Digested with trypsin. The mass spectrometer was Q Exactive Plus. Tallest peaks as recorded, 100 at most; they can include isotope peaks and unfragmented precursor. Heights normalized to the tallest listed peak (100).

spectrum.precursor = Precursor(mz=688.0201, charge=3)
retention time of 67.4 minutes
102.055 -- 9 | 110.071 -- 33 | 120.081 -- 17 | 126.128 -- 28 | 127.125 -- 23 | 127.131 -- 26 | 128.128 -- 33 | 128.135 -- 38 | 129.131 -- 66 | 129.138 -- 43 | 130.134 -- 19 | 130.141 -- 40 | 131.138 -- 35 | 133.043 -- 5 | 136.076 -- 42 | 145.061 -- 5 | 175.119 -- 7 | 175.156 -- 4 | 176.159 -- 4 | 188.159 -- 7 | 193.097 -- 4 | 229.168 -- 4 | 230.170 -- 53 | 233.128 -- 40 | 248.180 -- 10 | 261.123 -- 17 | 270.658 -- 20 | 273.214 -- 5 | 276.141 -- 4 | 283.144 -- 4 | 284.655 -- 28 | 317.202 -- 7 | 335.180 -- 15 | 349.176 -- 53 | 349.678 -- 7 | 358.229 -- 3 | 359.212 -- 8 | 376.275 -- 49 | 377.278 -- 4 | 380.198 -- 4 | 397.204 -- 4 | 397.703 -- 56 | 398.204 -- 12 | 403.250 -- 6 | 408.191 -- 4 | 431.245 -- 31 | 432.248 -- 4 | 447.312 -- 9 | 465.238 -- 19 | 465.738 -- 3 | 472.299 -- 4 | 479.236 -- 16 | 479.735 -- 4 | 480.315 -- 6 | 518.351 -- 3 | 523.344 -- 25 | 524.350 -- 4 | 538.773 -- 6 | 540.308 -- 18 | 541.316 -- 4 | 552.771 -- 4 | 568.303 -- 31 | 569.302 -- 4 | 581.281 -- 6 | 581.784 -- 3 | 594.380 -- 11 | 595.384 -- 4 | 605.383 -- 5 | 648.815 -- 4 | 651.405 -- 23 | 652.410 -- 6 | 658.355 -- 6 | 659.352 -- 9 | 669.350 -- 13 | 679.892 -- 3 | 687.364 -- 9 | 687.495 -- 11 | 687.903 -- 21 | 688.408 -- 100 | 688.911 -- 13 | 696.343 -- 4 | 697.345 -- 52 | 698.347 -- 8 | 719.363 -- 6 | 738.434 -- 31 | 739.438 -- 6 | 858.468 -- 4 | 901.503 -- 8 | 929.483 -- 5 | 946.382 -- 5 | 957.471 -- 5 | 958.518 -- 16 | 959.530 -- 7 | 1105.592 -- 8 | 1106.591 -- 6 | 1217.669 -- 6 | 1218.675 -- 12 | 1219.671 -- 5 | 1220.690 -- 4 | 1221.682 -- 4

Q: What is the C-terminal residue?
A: Lysine, written K.

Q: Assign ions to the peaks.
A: 102.055 = E immonium, 110.071 = H immonium, 120.081 = F immonium, 126.128 = tag reporter, 127.125 = tag reporter, 127.131 = tag reporter, 128.128 = tag reporter, 128.135 = tag reporter, 129.131 = tag reporter, 129.138 = tag reporter, 130.134 = tag reporter, 130.141 = tag reporter, 131.138 = tag reporter, 136.076 = Y immonium, 145.061 = int(SG), 230.170 = whole tag, 233.128 = int(PY-28), 261.123 = int(PY), 276.141 = b(3)-17^2, 284.655 = b(3)^2, 317.202 = b(1), 349.176 = b(4)^2, 349.678 = b(4)^2 iso1, 376.275 = y(1), 377.278 = y(1) iso1, 397.703 = b(5)^2, 398.204 = b(5)^2 iso1, 403.250 = a(2), 408.191 = int(PYF), 431.245 = b(2), 432.248 = b(2) iso1, 479.236 = b(6)^2, 479.735 = b(6)^2 iso1, 523.344 = y(2), 524.350 = y(2) iso1, 540.308 = a(3), 541.316 = a(3) iso1, 552.771 = b(7)^2, 568.303 = b(3), 569.302 = b(3) iso1, 581.281 = b(8)^2, 581.784 = b(8)^2 iso1, 594.380 = y(3), 595.384 = y(3) iso1, 651.405 = y(4), 652.410 = y(4) iso1, 669.350 = a(4), 697.345 = b(4), 698.347 = b(4) iso1, 738.434 = y(5), 739.438 = y(5) iso1, 901.503 = y(6), 958.518 = y(7), 959.530 = y(7) iso1, 1105.592 = y(8), 1106.591 = y(8) iso1

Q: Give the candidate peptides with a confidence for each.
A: (+229.16)-SNHEPYFGYSGAFK(+229.16)
Match probability: 99%
Lower-ranked matches: none found

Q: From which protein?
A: Serotransferrin (TF, Q29443), residues 203 to 216.